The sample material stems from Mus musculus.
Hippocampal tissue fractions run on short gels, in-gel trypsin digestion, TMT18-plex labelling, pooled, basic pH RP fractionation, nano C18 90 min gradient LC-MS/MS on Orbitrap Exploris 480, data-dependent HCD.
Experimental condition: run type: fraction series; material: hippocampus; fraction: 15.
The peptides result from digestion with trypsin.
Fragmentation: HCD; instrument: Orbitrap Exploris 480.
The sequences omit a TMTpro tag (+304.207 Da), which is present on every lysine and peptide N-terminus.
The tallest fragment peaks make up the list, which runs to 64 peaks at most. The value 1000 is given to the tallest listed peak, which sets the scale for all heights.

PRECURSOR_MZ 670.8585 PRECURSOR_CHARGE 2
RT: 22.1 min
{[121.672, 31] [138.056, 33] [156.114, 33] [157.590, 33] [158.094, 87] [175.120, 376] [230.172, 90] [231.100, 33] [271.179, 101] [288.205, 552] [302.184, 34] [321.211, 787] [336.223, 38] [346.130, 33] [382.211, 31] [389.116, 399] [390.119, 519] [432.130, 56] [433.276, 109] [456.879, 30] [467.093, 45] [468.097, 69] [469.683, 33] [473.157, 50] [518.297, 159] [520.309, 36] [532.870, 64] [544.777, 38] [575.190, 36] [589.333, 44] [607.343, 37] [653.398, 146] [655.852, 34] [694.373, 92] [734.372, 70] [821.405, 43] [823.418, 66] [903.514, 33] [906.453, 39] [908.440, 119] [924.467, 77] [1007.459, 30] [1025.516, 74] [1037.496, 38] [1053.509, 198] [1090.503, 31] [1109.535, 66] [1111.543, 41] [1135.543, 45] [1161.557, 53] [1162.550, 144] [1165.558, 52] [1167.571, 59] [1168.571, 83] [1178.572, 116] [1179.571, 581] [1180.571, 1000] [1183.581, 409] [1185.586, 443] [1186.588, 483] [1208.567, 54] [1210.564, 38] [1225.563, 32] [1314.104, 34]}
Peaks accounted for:
- y1, 175.12
- y2, 288.21
- y4, 518.30
- y6, 734.37
- y7, 821.41
- y8, 908.44
- b1, 433.28
- b2, 520.31
- b3, 607.34
- b4, 694.37
- b5, 823.42
- b6, 924.47
- b7, 1053.51
- y1-NH3, 158.09
- y2-NH3, 271.18
- b3-H2O, 589.33
- b6-H2O, 906.45
- a7, 1025.52
Best match: QSSSETELR, 0.99
Chemical formula: C48[13C]7H94N14[15N]2O22
Calculated monoisotopic mass: 1339.6904 Da
Mass error: +9.0 ppm
Explained intensity: 26%
Backbone bonds with an ion: 8 of 8
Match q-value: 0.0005
Organism: Mus musculus
Measured neutral mass: 1339.702 Da
Residues whose order the peaks leave open: none